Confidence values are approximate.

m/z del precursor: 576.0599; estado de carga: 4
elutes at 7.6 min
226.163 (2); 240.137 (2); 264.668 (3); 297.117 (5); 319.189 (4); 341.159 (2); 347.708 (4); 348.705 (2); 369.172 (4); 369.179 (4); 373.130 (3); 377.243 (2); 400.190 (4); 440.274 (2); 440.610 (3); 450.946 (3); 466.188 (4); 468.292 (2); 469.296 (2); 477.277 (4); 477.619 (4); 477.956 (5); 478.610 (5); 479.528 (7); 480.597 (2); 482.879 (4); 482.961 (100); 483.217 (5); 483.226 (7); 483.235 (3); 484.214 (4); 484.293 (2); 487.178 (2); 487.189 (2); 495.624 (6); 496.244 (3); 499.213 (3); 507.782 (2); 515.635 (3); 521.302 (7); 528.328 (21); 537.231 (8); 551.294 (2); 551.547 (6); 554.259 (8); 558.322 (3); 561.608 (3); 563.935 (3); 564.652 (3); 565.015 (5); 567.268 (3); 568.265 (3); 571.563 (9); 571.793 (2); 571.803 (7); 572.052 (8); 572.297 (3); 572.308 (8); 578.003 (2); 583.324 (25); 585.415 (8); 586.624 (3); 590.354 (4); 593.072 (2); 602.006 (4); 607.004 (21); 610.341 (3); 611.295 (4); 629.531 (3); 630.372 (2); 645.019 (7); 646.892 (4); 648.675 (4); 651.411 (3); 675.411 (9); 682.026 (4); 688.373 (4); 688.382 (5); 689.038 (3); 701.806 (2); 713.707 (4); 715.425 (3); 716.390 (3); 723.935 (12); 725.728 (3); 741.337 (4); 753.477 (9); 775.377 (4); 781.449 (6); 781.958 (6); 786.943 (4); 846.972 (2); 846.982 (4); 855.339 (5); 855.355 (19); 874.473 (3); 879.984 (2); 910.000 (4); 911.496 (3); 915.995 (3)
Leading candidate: (-17.03)-QKENAGEDPGLARQAPKPRKQ [99%]
Mods: cyclisation to pyroglutamate on the N-terminus
Chemical formula: C97H161N33O32
Calculated monoisotopic mass: 2300.1985 Da
Precursor error: +5.2 ppm
Explained intensity: 56%
Backbone bonds with an ion: 11 of 20
Observed mass: 2300.210 Da
Order not shown by the fragments: Q1-K2, G6-E7, A12-A15, P16-K17, P18-Q21
Matched peaks: 482.961 is y13 3+; 583.324 is y16 3+; 528.328 is y4; 607.004 is y17 3+; 855.355 is b8; 723.935 is y13 2+; 571.563 is prec-H2O 4+; 675.411 is y12 2+; 753.477 is y6; 572.052 is prec-NH3 4+ isotope; 554.259 is b5; 572.308 is prec-NH3 4+ 2nd isotope; 537.231 is b5-NH3; 571.803 is prec-NH3 4+; 521.302 is y14 3+; 645.019 is y18 3+; 781.449 is y14 2+; 483.217 is b4; 910.000 is y17 2+; 466.188 is b4-NH3; 590.354 is y10 2+; 369.179 is b3; 646.892 is y11 2+; 264.668 is y4 2+; 874.473 is y16 2+; 715.425 is y13-NH3 2+; 377.243 is y6 2+; 240.137 is b2

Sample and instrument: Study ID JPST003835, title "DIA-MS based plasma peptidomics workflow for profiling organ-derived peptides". Organism(s): Mus musculus. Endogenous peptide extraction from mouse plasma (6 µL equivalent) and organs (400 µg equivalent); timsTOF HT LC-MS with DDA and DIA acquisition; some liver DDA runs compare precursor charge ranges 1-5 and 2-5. The sample: material: plasma; extract: endogenous peptide extract. A protease was not used on the sample before the peptides were measured. MS/MS acquired on timsTOF HT.